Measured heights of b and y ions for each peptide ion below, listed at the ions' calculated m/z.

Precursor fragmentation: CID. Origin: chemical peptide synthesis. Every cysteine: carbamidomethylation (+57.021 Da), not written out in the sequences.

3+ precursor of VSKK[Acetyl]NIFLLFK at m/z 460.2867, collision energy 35
147.113 10 y1
187.108 10 b2
260.678 20 y4²⁺
294.181 40 y2
300.179 20 b5²⁺
334.213 140 y5²⁺
356.721 120 b6²⁺
390.755 20 y6²⁺
407.265 130 y3
430.255 90 b7²⁺
447.776 20 y7²⁺
485.308 10 b4
486.797 30 b8²⁺
520.349 280 y4
543.340 20 b9²⁺
596.876 140 y9²⁺
599.351 40 b5
616.874 10 b10²⁺
640.392 999 y10²⁺
667.418 390 y5
712.435 40 b6
780.502 20 y6

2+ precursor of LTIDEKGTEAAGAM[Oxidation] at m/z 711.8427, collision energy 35
215.139 20 b2
237.090 60 y2
294.112 320 y3
365.149 300 y4
436.186 280 y5
443.250 80 b4
490.721 20 y10²⁺
548.235 20 y11²⁺
565.229 190 y6
572.293 140 b5
593.801 90 b12²⁺
604.777 450 y12²⁺
629.320 180 b13²⁺
655.301 80 y13²⁺
666.276 80 y7
700.388 120 b6
723.298 110 y8
757.409 40 b7
851.393 140 y9
858.457 220 b8
980.435 170 y10
987.499 450 b9
1058.536 519 b10
1095.462 270 y11
1129.573 999 b11
1186.595 190 b12
1208.546 110 y12
1257.632 569 b13

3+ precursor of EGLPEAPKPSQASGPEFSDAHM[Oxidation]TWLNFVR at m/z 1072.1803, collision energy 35
421.256 51 y3
526.251 26 b5
535.299 128 y4
597.288 128 b6
610.306 179 y9²⁺
645.824 307 y10²⁺
646.828 51 b13²⁺
648.383 154 y5
703.338 51 y11²⁺
746.854 51 y12²⁺
788.386 128 b16²⁺
820.388 154 y13²⁺
822.436 26 b8
834.462 256 y6
884.909 51 y14²⁺
905.436 26 b18²⁺
933.436 179 y15²⁺
935.510 435 y7
961.946 179 y16²⁺
962.950 179 b19²⁺
998.468 51 b20²⁺
1005.462 205 y17²⁺
1006.520 102 b10
1040.981 282 y18²⁺
1082.545 231 y8
1134.579 51 b11
1140.516 154 b22²⁺
1148.526 51 y20²⁺
1191.039 51 b23²⁺
1197.053 692 y21²⁺
1205.616 51 b12
1219.604 205 y9
1261.100 51 y22²⁺
1284.079 128 b24²⁺
1290.641 154 y10
1292.648 128 b13
1309.626 999 y23²⁺
1340.621 51 b25²⁺
1345.145 307 y24²⁺
1349.670 77 b14
1397.642 77 b26²⁺
1405.668 77 y11
1409.666 77 y25²⁺
1458.193 256 y26²⁺
1471.177 77 b27²⁺
1492.700 102 y12
1520.711 102 b28²⁺
1575.765 77 b16
1639.769 51 y13
1924.892 102 b19
1995.929 51 b20

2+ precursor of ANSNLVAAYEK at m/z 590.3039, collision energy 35
186.087 50 b2
273.119 20 b3
276.155 60 y2
387.162 20 b4
439.219 210 y3
497.764 40 y9²⁺
500.246 160 b5
510.256 210 y4
554.785 60 y10²⁺
581.293 999 y5
599.315 80 b6
670.352 40 b7
680.361 599 y6
741.389 70 b8
793.445 150 y7
904.452 60 b9
907.488 130 y8
994.520 320 y9
1033.495 40 b10

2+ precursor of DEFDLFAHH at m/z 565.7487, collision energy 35
245.077 490 b2
293.136 60 y2
312.666 50 y5²⁺
364.173 300 y3
370.180 20 y6²⁺
392.145 130 b3
443.714 999 y7²⁺
488.214 20 b8²⁺
507.172 300 b4
508.235 260 y8²⁺
511.241 849 y4
620.256 190 b5
624.325 529 y5
739.352 649 y6
767.325 100 b6
838.362 40 b7
886.421 619 y7
975.421 190 b8

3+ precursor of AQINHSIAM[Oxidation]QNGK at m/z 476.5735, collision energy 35
200.103 90 b2
313.187 10 b3
332.658 70 y6²⁺
382.706 40 b7²⁺
418.225 20 b8²⁺
446.236 50 y4
501.245 20 y9²⁺
558.267 140 y10²⁺
593.271 40 y5
614.809 999 y11²⁺
651.321 20 b6
664.308 130 y6
678.838 20 y12²⁺
764.405 30 b7

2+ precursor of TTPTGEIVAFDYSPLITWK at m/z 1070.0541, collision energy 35
333.192 20 y2
434.240 150 y3
547.324 30 y4
587.267 20 b6
700.351 60 b7
757.461 290 y6
799.420 110 b8
841.445 30 y14²⁺
844.493 220 y7
870.457 110 b9
969.006 999 y17²⁺
1007.556 170 y8
1017.525 120 b10
1019.530 20 y18²⁺
1122.583 360 y9
1132.552 80 b11
1269.651 470 y10
1295.615 110 b12
1340.688 529 y11
1382.647 130 b13
1439.757 290 y12
1552.841 80 y13
1592.784 30 b15
1681.884 10 y14
1705.868 210 b16
1738.905 10 y15
1806.916 50 b17
1992.995 20 b18

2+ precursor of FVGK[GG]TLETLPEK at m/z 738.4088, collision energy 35
247.144 40 b2
276.155 40 y2
304.166 20 b3
373.208 849 y3
415.237 20 y7²⁺
445.243 20 b7²⁺
486.292 160 y4
546.303 240 b4
552.308 10 b9²⁺
587.340 340 y5
600.835 20 b10²⁺
615.340 999 y10²⁺
647.351 190 b5
664.875 120 y11²⁺
716.383 310 y6
760.435 110 b6
829.467 210 y7
889.478 150 b7
930.514 639 y8
990.525 130 b8
1103.609 649 b9
1172.652 30 y9
1200.662 30 b10
1229.674 280 y10
1328.742 20 y11
1329.705 70 b11

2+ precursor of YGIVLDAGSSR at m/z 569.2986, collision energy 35
221.092 90 b2
262.151 20 y2
334.176 340 b3
349.183 70 y3
402.714 20 y8²⁺
406.204 260 y4
433.245 270 b4
459.256 90 y9²⁺
477.242 220 y5
546.329 280 b5
592.269 619 y6
661.356 110 b6
705.353 999 y7
732.393 120 b7
789.414 40 b8
804.421 799 y8
876.446 20 b9
917.505 60 y9
974.527 40 y10

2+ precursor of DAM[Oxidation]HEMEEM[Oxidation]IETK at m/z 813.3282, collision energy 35
248.160 224 y2
334.107 155 b3
366.128 17 b6²⁺
377.203 155 y3
383.686 34 y6²⁺
448.207 34 y7²⁺
471.166 258 b4
490.287 138 y4
495.171 34 b8²⁺
513.728 138 y8²⁺
568.688 121 b9²⁺
578.249 34 y9²⁺
600.208 448 b5
625.230 34 b10²⁺
637.323 293 y5
646.779 637 y10²⁺
689.752 52 b11²⁺
720.296 534 y11²⁺
731.249 500 b6
740.275 379 b12²⁺
755.815 999 y12²⁺
766.365 362 y6
860.291 310 b7
895.408 344 y7
989.334 344 b8
1026.448 982 y8
1136.369 327 b9
1155.491 723 y9
1249.453 207 b10
1292.550 465 y10
1378.496 517 b11
1479.544 121 b12

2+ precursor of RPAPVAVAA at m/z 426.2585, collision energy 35
161.092 100 y2
254.161 10 b2
260.160 20 y3
296.682 10 b6²⁺
346.216 370 b7²⁺
381.735 999 b8²⁺
521.319 10 b5
592.357 80 b6
691.425 340 b7
762.462 20 b8